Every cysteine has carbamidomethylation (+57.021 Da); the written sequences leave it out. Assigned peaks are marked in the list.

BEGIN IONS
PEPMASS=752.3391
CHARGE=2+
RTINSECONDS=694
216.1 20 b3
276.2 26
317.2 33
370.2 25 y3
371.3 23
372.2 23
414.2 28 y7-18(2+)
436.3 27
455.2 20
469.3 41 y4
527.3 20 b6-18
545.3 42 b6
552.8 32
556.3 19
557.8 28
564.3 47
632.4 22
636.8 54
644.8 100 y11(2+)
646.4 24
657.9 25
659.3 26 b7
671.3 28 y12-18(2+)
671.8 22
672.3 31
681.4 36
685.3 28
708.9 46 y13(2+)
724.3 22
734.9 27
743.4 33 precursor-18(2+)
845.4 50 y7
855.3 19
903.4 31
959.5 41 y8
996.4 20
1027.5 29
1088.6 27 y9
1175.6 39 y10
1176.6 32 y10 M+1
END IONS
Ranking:
  SGALSENDNM[+15.9949]VTLH | near certain
Molecular formula: C60H98N18O25S
Calculated mass: 1502.6671 Da
Precursor error: -2.3 ppm
Explained intensity: 47%
Cleavages seen: 8 of 13
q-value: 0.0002
From protein: H/ACA ribonucleoprotein complex subunit CBF5 (CBF5, P33322)
Protein positions: 221-234
Organism: Saccharomyces cerevisiae
Residues the ladder does not order: G2-A3, D8-M10, T12-H14

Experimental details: Organism: Saccharomyces cerevisiae. Sample conditions: strain: BY4741; material: isolated vacuoles; genotype: wild type; time: stationary phase. The sample was digested using trypsin. Fragments were measured at unit resolution, so match them within 0.5 m/z.